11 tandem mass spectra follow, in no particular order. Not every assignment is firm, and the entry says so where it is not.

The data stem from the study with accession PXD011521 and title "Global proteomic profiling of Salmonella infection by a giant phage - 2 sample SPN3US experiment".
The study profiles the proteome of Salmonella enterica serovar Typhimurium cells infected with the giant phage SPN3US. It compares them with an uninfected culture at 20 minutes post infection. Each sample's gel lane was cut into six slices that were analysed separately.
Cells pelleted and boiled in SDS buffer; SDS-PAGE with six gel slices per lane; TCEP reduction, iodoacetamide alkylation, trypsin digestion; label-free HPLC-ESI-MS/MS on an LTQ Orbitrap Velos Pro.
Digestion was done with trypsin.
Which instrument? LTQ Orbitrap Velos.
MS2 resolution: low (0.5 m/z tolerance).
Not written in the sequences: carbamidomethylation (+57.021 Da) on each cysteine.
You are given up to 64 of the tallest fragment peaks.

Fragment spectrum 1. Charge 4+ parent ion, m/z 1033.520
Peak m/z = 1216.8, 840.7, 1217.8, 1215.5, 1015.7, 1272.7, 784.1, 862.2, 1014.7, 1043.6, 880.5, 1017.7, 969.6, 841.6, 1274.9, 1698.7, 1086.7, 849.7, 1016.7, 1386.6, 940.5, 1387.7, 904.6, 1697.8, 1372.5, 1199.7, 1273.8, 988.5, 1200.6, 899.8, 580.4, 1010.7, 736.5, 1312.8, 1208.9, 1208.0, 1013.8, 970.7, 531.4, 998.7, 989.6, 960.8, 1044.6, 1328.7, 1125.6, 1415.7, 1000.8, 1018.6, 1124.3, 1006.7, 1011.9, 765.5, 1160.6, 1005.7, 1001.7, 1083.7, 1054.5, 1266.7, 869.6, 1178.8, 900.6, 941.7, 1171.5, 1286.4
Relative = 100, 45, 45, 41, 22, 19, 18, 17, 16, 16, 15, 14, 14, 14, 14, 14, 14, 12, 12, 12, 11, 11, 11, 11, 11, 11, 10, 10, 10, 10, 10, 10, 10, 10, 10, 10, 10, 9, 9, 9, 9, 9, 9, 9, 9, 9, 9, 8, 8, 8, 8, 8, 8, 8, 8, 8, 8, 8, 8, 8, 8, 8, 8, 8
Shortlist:
- IFTGSYAENAAFNPTLPPLQGALNLLSLN[Deamidated]GYDYADIQR selected as M+2 - high
Peak labels: y4 (531.4), y6 (765.5), y7 (880.5), y8 (1043.6), y8 isotope (1044.6), b10 (1054.5), b21-H2O++ (1086.7), b11 (1125.6), b23-H2O++ (1178.8), y10 (1215.5), y22++ (1216.8), b12 (1272.7), b12 isotope (1273.8), y11 (1328.7), y25++ (1372.5), b13 (1386.6), b13 isotope (1387.7), y12 (1415.7), b16 (1697.8), b16 isotope (1698.7)

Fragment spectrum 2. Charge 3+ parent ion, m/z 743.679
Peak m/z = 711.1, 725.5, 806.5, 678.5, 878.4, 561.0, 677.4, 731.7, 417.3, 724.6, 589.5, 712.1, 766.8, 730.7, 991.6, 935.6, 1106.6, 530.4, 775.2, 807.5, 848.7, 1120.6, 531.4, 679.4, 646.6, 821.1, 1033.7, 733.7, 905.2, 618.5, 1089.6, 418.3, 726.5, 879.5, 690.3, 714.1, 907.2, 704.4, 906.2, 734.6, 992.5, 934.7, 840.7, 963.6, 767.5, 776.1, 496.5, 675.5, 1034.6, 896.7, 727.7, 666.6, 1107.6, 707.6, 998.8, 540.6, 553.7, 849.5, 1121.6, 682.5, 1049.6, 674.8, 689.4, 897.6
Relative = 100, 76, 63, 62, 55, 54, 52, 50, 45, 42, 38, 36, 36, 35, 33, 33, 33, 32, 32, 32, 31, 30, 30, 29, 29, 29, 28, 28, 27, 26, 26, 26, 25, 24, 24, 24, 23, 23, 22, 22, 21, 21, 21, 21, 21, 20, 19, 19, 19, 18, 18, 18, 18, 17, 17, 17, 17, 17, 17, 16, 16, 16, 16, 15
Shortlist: unknown

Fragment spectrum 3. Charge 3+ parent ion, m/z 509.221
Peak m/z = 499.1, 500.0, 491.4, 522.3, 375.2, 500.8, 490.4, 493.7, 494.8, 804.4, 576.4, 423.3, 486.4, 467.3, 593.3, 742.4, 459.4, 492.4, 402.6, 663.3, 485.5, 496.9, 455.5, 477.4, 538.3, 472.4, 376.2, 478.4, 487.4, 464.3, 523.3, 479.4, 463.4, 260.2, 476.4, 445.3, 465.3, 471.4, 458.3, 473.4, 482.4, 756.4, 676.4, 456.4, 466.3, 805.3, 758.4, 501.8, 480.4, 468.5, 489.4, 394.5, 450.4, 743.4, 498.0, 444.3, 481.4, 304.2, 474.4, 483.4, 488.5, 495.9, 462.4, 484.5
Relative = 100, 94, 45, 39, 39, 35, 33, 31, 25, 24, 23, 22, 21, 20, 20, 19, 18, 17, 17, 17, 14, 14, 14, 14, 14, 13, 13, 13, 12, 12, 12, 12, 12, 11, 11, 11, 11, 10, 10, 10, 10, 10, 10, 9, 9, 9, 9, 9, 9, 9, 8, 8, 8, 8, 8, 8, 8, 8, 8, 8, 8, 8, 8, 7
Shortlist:
- KH[Oxidation]YDEDEAFAER - moderate
Peak labels: y2 (304.2), y3 (375.2), y3 isotope (376.2), b3 (445.3), b7++ (467.3), b8-H2O++ (493.7), y4 (522.3), y4 isotope (523.3), b9++ or y5-NH3 (576.4), y5 (593.3), b11++ (676.4), b6 (804.4), b6 isotope (805.3)

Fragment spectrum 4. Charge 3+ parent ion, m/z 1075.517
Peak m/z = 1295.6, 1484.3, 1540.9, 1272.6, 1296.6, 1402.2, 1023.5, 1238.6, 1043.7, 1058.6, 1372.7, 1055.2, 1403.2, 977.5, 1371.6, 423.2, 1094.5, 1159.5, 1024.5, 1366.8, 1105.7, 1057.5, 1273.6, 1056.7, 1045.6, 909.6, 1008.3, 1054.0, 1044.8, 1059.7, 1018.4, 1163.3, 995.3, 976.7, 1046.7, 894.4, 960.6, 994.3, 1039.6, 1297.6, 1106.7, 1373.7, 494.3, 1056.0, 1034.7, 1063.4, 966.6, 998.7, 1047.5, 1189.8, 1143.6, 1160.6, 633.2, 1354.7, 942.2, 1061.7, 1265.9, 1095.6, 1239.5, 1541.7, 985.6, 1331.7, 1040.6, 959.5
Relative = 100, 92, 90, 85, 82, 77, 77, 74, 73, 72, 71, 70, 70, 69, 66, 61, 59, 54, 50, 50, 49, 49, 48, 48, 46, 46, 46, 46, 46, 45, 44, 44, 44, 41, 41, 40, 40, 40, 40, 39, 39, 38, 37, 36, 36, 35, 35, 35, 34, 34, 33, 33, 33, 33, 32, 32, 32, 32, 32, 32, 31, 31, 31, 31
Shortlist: none found

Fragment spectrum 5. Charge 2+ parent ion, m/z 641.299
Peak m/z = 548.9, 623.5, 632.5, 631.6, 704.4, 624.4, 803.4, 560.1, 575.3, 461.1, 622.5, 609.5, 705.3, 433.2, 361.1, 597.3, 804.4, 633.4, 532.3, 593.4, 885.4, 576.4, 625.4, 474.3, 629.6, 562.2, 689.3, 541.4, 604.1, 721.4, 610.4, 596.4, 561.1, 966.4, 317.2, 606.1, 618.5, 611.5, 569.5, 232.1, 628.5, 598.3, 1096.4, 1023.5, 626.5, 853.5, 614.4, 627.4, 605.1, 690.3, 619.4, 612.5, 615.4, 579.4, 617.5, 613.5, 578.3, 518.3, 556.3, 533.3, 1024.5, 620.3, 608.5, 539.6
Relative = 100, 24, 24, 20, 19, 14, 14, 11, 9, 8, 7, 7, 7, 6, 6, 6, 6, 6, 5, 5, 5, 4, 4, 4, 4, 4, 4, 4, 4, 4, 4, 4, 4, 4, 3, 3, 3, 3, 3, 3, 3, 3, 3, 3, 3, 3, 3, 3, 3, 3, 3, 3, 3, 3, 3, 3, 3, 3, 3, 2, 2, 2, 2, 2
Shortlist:
- EQ[Deamidated]GYVETLEGR - high
Peak labels: y2 (232.1), y3 (361.1), b4-H2O (461.1), y4 (474.3), b5-H2O (560.1), y5 (575.3), y5 isotope (576.4), b5 (578.3), p-H2O++ (632.5), b6-H2O (689.3), y6 (704.4), y6 isotope (705.3), y7 (803.4), y7 isotope (804.4), y9 (1023.5), y9 isotope (1024.5)

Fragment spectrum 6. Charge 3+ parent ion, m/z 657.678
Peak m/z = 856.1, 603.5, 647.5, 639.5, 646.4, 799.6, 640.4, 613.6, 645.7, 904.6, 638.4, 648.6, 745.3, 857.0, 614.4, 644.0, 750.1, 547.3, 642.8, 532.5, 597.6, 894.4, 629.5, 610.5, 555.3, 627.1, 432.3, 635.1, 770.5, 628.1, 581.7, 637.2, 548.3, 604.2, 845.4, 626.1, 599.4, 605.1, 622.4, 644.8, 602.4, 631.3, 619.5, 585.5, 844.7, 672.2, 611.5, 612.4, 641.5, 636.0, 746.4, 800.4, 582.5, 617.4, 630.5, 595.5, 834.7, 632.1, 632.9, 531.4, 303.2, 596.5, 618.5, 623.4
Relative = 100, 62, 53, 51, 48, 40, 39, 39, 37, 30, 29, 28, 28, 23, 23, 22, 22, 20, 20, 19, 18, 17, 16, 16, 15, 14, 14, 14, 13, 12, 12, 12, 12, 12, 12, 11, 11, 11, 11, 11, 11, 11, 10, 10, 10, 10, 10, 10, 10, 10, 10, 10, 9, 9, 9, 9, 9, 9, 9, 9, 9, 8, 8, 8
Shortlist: unknown

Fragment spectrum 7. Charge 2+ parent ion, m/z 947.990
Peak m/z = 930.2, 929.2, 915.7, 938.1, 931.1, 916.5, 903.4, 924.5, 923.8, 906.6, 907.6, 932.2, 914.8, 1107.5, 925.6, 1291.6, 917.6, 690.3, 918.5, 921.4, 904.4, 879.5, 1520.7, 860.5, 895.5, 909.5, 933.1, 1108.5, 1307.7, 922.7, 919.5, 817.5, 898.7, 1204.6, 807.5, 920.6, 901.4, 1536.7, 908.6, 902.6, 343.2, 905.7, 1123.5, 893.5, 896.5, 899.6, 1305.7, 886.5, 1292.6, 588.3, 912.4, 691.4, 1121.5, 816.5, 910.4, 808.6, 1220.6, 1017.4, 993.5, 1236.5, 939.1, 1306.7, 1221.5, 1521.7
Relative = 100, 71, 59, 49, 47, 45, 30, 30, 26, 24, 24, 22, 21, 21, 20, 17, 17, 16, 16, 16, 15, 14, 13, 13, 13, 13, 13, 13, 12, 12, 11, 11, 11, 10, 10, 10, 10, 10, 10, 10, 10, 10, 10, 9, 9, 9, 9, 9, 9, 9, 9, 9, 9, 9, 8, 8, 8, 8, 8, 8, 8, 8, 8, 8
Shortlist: no peptide assigned

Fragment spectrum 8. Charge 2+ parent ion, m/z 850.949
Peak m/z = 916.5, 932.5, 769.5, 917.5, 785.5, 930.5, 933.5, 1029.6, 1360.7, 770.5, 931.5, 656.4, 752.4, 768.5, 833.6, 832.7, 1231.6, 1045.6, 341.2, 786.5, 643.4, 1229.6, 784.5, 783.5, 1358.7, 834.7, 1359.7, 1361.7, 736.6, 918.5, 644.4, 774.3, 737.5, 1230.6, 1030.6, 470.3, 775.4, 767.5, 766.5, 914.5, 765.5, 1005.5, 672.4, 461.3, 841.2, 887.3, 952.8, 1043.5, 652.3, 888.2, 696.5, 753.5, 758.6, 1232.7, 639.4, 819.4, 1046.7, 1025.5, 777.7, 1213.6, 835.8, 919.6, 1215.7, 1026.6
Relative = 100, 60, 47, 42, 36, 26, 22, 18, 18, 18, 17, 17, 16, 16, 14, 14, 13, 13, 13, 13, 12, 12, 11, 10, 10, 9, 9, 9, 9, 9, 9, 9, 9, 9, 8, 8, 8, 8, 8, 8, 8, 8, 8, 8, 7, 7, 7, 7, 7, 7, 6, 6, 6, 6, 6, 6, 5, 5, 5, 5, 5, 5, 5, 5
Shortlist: unidentified

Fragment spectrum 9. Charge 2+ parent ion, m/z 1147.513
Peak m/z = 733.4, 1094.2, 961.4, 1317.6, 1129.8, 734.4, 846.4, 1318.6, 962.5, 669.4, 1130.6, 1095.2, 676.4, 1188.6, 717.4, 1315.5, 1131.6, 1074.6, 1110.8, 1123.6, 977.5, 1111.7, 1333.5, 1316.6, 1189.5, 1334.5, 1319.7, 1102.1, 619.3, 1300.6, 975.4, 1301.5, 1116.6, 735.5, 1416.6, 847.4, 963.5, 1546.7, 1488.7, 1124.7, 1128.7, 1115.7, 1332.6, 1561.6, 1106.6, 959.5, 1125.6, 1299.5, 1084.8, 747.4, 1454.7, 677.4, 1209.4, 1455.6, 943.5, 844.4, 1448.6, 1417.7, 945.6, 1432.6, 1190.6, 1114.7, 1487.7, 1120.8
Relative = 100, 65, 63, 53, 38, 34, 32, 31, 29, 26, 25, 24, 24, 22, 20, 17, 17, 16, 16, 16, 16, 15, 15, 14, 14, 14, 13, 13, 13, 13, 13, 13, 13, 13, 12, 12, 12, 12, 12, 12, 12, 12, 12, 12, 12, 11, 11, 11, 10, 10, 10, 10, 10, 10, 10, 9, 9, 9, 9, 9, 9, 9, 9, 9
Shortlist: no peptide assigned

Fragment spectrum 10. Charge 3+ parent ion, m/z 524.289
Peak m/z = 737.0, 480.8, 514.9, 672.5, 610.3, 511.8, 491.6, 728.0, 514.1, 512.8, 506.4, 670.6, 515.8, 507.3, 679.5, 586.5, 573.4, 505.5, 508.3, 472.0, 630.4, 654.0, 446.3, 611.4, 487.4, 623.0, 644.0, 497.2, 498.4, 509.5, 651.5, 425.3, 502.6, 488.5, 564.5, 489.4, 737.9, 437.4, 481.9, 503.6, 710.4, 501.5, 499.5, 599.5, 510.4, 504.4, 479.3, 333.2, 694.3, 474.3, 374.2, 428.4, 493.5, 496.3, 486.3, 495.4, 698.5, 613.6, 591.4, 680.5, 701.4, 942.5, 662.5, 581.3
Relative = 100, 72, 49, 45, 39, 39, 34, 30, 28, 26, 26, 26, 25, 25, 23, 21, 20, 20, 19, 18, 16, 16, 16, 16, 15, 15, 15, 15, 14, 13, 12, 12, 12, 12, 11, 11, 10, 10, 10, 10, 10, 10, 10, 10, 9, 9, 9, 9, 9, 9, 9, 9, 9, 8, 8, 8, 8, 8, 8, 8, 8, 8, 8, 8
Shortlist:
- VLLVGQSPNSELSAR selected as M+1 - high
- VLLVGESPNSELSAR - very low
More than one sequence is compatible with the scan.
Peak labels (best match): y3 (333.2), b4 (425.3), y8++ (437.4), y4 (446.3), y9++ (480.8), y11++ (573.4), b6 (610.3), b6 isotope (611.4), y12++ (623.0), y6 (662.5), y13++ or b7-H2O (679.5), b14++ (698.5), y9-H2O (942.5)

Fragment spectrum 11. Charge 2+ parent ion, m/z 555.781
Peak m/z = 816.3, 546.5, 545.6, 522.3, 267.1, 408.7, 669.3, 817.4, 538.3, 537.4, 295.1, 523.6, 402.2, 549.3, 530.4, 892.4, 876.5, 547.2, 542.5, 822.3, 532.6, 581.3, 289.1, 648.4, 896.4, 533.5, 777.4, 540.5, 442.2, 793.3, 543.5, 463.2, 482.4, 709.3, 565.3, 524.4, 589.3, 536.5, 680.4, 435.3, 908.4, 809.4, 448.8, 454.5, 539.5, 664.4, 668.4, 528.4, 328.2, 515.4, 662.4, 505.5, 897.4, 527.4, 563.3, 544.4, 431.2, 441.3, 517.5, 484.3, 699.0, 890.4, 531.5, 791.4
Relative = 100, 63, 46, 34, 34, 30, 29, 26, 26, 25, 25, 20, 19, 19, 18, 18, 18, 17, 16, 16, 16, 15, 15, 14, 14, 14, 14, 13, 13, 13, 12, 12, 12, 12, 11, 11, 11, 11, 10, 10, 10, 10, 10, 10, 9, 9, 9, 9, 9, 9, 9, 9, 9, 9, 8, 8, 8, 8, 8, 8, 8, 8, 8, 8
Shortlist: not identified